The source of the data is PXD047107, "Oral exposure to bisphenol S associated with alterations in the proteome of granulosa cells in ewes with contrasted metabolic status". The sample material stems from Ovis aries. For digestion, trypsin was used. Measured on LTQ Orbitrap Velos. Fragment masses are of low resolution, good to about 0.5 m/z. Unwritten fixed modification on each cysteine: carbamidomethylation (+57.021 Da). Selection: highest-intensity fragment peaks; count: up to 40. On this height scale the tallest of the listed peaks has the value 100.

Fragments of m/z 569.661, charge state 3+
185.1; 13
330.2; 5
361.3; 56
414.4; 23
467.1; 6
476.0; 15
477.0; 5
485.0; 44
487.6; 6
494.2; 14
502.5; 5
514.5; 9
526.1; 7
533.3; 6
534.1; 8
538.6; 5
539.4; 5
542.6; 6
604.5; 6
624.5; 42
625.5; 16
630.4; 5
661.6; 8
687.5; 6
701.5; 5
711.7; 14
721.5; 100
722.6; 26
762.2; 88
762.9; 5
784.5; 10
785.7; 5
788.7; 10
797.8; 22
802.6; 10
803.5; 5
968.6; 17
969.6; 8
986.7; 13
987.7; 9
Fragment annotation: 414.4 [y4] | 624.5 [y6] | 721.5 [y7] | 361.3 [y7 2+] | 476.0 [y9 2+] | 604.5 [y11 2+] | 711.7 [y13 2+] | 762.2 [y14 2+] | 797.8 [y15 2+] | 185.1 [b2] | 986.7 [b9] | 494.2 [b9 2+] | 542.6 [b10 2+] | 788.7 [y15-H2O 2+] | 968.6 [b9-H2O] | 485.0 [b9-H2O 2+] | 625.5 [y6 isotope] | 722.6 [y7 isotope] | 987.7 [b9 isotope]
Proposed peptide: IATTLKENDPPIPVAK, near certain
Mods: none
Elemental formula: C77H131N19O24
Calculated mass: 1705.9614 Da
Intensity explained: 80%
Bonds covered: 8 of 15
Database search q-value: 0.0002
Protein match: Protein disulfide-isomerase A4 (JEQ12_015860, A0A6P7E144)
Position in protein: 104-119
Taxon: Ovis aries
Order not shown by the fragments: T4-L5, K6-E7, N8-D9, P11-I12, P13-K16